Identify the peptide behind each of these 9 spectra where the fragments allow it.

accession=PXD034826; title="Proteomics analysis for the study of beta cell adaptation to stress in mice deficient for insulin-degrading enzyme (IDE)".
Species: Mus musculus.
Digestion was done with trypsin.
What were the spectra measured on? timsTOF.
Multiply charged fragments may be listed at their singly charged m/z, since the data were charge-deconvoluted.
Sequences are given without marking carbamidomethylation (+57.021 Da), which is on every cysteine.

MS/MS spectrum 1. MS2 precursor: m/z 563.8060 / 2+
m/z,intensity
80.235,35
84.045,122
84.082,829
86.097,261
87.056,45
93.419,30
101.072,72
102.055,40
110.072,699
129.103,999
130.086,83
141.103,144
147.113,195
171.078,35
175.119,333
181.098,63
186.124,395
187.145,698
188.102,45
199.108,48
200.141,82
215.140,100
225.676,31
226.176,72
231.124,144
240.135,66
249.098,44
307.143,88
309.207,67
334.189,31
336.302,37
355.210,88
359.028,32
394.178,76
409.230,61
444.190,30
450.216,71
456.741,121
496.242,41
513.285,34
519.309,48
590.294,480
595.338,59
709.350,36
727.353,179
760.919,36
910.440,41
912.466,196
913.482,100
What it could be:
#1 TLGKHPVSCK - secure
Peak assignments: 147.113 [y1] | 307.143 [y2] | 394.178 [y3] | 590.294 [y5] | 727.353 [y6] | 912.466 [y8] | 456.741 [y8(2+)] | 513.285 [y9(2+)] | 215.140 [b2] | 129.103 [y1-H2O] | 130.086 [y1-NH3] | 709.350 [y6-H2O] | 519.309 [b5-H2O] | 187.145 [a2] | 186.124 [int. GK] | 334.189 [int. HPV] | 444.190 [int. PVSC] | 84.082 [imm K-NH3] | 86.097 [imm L/I] | 110.072 [imm H]

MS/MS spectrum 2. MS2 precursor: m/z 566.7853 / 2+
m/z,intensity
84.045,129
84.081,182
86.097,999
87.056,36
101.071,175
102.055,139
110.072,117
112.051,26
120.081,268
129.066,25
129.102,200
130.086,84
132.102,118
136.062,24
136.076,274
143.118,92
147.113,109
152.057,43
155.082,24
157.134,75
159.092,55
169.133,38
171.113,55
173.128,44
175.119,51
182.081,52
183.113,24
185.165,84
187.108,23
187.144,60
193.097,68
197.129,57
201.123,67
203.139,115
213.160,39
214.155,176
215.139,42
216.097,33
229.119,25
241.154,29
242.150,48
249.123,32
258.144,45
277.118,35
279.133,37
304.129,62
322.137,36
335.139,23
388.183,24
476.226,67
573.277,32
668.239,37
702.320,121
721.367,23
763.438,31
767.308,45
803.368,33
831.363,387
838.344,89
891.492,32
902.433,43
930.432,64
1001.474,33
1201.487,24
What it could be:
#1 AGIQMSEVNAL - probable
Peak assignments: 132.102 [y1] | 203.139 [y2] | 129.066 [b2] | 242.150 [b3] | 930.432 [b9] | 1001.474 [b10] | 101.071 [a2] | 214.155 [a3] | 84.045 [imm E-H2O] | 86.097 [imm L/I] | 87.056 [imm N] | 102.055 [imm E]

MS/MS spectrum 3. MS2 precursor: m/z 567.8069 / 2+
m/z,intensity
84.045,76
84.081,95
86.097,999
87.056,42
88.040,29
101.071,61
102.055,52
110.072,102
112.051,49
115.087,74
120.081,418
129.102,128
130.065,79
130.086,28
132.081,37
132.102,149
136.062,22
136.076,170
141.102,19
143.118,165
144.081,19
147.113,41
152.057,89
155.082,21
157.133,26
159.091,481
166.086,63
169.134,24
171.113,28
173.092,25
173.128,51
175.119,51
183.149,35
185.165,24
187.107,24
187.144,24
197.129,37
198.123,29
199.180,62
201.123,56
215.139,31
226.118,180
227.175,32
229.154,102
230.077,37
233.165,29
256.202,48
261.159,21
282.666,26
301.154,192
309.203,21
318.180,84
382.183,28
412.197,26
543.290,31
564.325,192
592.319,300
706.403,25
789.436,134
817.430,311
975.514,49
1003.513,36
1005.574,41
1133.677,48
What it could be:
#1 TVTTSGAKAGGGK - favoured
Peak assignments: 147.113 [y1] | 261.159 [y3] | 318.180 [y4] | 201.123 [b2] | 817.430 [b9] | 129.102 [y1-H2O] | 130.086 [y1-NH3] | 187.107 [y2-NH3] | 301.154 [y4-NH3] | 173.128 [a2] | 84.081 [imm K-NH3]

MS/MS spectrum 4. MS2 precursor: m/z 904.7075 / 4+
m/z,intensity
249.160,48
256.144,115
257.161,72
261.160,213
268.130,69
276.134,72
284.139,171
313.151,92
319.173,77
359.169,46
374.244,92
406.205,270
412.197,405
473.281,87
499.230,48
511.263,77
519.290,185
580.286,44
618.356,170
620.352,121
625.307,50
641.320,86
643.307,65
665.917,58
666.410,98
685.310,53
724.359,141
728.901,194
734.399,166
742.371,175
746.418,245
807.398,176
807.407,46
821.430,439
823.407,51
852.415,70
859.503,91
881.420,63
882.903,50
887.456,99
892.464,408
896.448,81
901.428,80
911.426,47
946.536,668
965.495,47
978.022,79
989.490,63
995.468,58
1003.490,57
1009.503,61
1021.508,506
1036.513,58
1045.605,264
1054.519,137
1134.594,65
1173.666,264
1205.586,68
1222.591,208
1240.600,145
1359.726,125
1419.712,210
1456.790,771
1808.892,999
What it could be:
#1 FLLYTNENPTAFQTLQLSDPSTIEASNFQVAR - probable
Peak assignments: 473.281 [y4] | 620.352 [y5] | 734.399 [y6] | 821.430 [y7] | 892.464 [y8] | 1021.508 [y9] | 511.263 [y9(2+)] | 1134.594 [y10] | 1419.712 [y13] | 261.160 [b2] | 374.244 [b3] | 995.468 [b8] | 1003.490 [y9-H2O] | 519.290 [b4-H2O] | 313.151 [int. NPT]

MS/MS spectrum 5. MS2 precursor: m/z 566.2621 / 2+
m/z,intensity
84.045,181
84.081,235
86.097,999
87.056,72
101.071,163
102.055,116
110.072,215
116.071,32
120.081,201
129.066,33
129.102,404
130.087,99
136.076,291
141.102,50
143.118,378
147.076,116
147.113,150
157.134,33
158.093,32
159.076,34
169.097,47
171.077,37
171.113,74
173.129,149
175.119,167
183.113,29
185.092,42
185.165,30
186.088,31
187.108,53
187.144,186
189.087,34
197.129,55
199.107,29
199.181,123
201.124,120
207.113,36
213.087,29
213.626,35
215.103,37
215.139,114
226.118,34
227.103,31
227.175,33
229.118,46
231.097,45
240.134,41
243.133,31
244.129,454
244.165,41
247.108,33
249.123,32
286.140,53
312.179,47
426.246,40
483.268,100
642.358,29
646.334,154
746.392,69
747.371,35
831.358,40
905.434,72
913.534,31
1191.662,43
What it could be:
#1 TLTEGDSPSPQ - probable
Peak assignments: 147.076 [y1] | 244.129 [y2] | 215.139 [b2] | 129.066 [y1-H2O] | 226.118 [y2-H2O] | 227.103 [y2-NH3] | 197.129 [b2-H2O] | 187.144 [a2] | 84.045 [imm E-H2O] | 86.097 [imm L/I] | 101.071 [imm Q] | 102.055 [imm E]

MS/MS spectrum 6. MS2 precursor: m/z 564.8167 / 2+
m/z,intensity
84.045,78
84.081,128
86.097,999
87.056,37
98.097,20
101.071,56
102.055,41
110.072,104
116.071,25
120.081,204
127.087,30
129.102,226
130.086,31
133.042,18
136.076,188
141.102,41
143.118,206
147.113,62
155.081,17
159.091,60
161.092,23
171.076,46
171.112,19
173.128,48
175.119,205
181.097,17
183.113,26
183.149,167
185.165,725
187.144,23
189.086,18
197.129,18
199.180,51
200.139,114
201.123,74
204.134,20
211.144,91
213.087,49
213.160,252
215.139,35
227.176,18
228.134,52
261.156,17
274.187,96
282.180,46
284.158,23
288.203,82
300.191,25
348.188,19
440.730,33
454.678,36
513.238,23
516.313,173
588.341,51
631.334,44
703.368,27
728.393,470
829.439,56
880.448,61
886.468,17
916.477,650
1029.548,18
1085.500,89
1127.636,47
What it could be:
#1 VLSTPDLEVR - secure
Peak assignments: 175.119 [y1] | 274.187 [y2] | 516.313 [y4] | 631.334 [y5] | 728.393 [y6] | 829.439 [y7] | 916.477 [y8] | 1029.548 [y9] | 213.160 [b2] | 300.191 [b3] | 282.180 [b3-H2O] | 185.165 [a2] | 161.092 [int. ST-CO] | 171.076 [int. ST-H2O] | 173.128 [int. LS-CO] | 183.113 [int. LS-H2O] | 189.086 [int. ST] | 201.123 [int. LS] | 213.087 [int. PD] | 84.045 [imm E-H2O] | 86.097 [imm L/I] | 102.055 [imm E]

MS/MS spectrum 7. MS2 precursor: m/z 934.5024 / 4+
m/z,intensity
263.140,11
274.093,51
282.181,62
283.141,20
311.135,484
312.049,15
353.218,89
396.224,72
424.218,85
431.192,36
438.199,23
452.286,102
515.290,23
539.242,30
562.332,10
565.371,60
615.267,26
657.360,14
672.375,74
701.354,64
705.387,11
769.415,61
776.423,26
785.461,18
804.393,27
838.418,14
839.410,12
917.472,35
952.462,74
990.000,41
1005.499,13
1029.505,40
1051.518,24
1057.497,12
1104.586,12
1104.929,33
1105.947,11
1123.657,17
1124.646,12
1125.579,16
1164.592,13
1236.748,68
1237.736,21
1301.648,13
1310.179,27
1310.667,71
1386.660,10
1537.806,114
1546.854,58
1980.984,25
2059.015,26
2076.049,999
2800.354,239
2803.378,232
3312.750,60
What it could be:
#1 (-17.03)-QAQIPLAAVIKPFADIPPNETPLYLVNHGESGPVR - probable
Peak assignments: 515.290 [y5] | 701.354 [y7] | 838.418 [y8] | 952.462 [y9] | 1051.518 [y10] | 1164.592 [y11] | 1537.806 [y14] | 769.415 [y14(2+)] | 990.000 [y18(2+)] | 2076.049 [y19] | 1310.179 [y24(2+)] | 1104.586 [y31(3+)] | 311.135 [b3] | 424.218 [b4] | 705.387 [b7] | 776.423 [b8] | 1546.854 [b15] | 1310.667 [y12-NH3] | 2059.015 [y19-NH3] | 1029.505 [y19-H2O(2+)] | 1301.648 [y24-NH3(2+)] | 283.141 [a3] | 396.224 [a4] | 282.181 [int. PLA] | 353.218 [int. PLAA] | 431.192 [int. PFAD] | 438.199 [int. PPNE] | 452.286 [int. QIPL] | 539.242 [int. PPNET] | 565.371 [int. PLAAVI] | 1104.929 [y31(3+) M+1]

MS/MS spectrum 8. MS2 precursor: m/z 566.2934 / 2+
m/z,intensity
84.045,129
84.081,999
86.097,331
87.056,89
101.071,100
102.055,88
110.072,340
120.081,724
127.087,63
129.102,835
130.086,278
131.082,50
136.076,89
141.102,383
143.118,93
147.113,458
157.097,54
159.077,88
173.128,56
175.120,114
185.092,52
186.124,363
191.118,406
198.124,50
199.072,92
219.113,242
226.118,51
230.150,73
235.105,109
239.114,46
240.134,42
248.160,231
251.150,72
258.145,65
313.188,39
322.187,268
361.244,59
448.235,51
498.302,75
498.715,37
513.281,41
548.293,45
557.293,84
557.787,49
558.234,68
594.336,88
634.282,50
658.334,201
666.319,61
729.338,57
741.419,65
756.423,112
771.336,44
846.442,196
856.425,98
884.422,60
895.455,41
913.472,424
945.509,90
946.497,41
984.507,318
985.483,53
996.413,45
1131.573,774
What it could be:
#1 FAGDKDHLTK - secure
Peak assignments: 147.113 [y1] | 248.160 [y2] | 361.244 [y3] | 498.302 [y4] | 741.419 [y6] | 913.472 [y8] | 984.507 [y9] | 219.113 [b2] | 634.282 [b6] | 771.336 [b7] | 884.422 [b8] | 129.102 [y1-H2O] | 130.086 [y1-NH3] | 230.150 [y2-H2O] | 895.455 [y8-H2O] | 448.235 [y8-H2O(2+)] | 191.118 [a2] | 856.425 [a8] | 557.293 [parent-H2O(2+)] | 1131.573 [parent] | 251.150 [int. HL] | 84.081 [imm K-NH3] | 86.097 [imm L/I] | 110.072 [imm H] | 120.081 [imm F]

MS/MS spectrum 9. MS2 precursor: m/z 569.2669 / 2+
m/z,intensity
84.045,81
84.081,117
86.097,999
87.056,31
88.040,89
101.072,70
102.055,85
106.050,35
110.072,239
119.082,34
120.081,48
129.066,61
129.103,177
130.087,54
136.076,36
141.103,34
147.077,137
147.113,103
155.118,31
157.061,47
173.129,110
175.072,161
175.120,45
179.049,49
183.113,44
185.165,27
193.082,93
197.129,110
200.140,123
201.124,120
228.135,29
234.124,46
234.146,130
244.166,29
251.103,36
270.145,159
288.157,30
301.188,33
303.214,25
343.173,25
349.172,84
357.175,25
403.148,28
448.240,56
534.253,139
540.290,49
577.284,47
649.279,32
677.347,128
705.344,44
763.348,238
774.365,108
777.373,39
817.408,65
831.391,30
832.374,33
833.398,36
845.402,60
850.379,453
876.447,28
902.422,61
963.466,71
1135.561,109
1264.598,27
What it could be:
#1 SSLSGEEVDSK - secure
Peak assignments: 147.113 [y1] | 234.146 [y2] | 349.172 [y3] | 448.240 [y4] | 577.284 [y5] | 763.348 [y7] | 850.379 [y8] | 963.466 [y9] | 175.072 [b2] | 288.157 [b3] | 129.103 [y1-H2O] | 130.087 [y1-NH3] | 832.374 [y8-H2O] | 157.061 [b2-H2O] | 270.145 [b3-H2O] | 357.175 [b4-H2O] | 147.077 [a2] | 173.129 [int. SL-CO] | 183.113 [int. SL-H2O] | 201.124 [int. SL] | 403.148 [int. SGEE] | 84.045 [imm E-H2O] | 84.081 [imm K-NH3] | 86.097 [imm L/I] | 88.040 [imm D] | 102.055 [imm E]